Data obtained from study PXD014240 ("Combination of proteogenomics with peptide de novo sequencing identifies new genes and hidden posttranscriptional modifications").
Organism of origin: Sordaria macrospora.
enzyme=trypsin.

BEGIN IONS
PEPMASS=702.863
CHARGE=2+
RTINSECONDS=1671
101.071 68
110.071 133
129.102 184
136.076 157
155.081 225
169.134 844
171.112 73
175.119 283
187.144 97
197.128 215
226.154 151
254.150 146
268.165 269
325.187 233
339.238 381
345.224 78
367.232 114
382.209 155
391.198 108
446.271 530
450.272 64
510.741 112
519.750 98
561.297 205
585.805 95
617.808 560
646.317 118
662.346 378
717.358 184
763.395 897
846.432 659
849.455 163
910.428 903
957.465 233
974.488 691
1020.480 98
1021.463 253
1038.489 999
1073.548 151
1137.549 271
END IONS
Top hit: LGPVQM[Oxidation]TTDTAVR
Estimated confidence: 0.99
Elemental formula: C58H101N17O21S; Matched intensity: 86%; Backbone bonds with an ion: 11 of 12; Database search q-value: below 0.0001; Taxon: Sordaria macrospora; Order not fixed by the main ion series: A11-V12
Annotation:
175.119  y1
345.224  y3
446.271  y4
561.297  y5
662.346  y6
763.395  y7
910.428  y8
1038.489  y9
519.750  y9²⁺
1137.549  y10
617.808  y11²⁺
646.317  y12²⁺
171.112  b2
268.165  b3
367.232  b4
846.432  y8-CH4SO
974.488  y9-CH4SO
1020.480  y9-H2O
1021.463  y9-NH3
510.741  y9-H2O²⁺
585.805  y11-CH4SO²⁺
339.238  a4
155.081  GP internal
169.134  PV-CO internal
197.128  PV internal
254.150  GPV internal
325.187  PVQ internal
382.209  GPVQ internal
101.071  immonium Q